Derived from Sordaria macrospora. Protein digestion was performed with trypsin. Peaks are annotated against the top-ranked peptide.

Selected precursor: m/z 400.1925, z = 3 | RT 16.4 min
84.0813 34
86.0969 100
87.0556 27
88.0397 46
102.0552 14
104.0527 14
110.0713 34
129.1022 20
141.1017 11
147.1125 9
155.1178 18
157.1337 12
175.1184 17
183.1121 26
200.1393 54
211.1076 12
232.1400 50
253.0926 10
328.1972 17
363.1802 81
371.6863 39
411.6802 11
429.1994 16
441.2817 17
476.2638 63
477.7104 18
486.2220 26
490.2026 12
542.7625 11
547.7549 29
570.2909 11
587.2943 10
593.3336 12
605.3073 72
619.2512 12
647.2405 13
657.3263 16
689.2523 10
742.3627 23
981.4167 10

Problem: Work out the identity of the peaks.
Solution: 175.1184 y(1), 232.1400 y(2), 363.1802 y(3), 476.2638 y(4), 605.3073 y(5), 742.3627 y(6), 371.6863 y(6)++, 429.1994 y(7)++, 486.2220 y(8)++, 542.7625 y(9)++, 587.2943 y(5)-H2O, 477.7104 y(8)-NH3++, 211.1076 b(2)-NH3, 87.0556 a(1), 200.1393 a(2), 253.0926 int. DH, 86.0969 immonium L/I, 88.0397 immonium D, 102.0552 immonium E, 104.0527 immonium M, 110.0713 immonium H

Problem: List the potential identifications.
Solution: {"NLNDHEIMGR": "secure, 99%"}
Likely interfering peptide: KAGAITSYM[Oxidation]IK, charge 3, m/z 400.22; its peaks: 147.1125 y(1), 328.1972 b(4), 441.2817 b(5), 570.2909 y(4), 657.3263 y(5)